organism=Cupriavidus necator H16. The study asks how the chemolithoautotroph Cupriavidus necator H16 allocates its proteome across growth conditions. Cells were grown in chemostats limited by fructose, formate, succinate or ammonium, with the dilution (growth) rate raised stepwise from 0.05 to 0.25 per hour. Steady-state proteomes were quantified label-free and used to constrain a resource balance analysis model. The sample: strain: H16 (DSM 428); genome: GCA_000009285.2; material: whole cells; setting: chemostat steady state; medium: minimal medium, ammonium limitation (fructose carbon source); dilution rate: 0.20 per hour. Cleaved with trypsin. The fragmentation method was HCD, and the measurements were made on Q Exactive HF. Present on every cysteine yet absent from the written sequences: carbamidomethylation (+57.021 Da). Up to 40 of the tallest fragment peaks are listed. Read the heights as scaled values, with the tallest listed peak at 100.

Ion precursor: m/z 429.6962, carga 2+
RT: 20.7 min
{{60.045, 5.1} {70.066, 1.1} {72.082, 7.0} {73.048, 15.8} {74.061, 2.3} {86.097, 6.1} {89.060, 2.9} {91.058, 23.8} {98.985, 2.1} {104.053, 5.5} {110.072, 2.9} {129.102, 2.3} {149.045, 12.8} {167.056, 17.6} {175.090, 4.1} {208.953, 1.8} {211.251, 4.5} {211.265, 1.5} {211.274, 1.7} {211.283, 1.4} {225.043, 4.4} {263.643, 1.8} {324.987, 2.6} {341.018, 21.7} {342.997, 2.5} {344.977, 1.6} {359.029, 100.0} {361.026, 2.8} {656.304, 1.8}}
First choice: MAGSM(ox)AFK (prob. 55%); else M(ox)AGSMAFK (prob. 5%)
The fragments leave the site open.
Neutral mass: 857.378 Da
Peak identities (top candidate): {"y6": 656.304, "y1-H2O": 129.102, "a2": 175.090, "imm(S)": 60.045, "imm(M)": 104.053}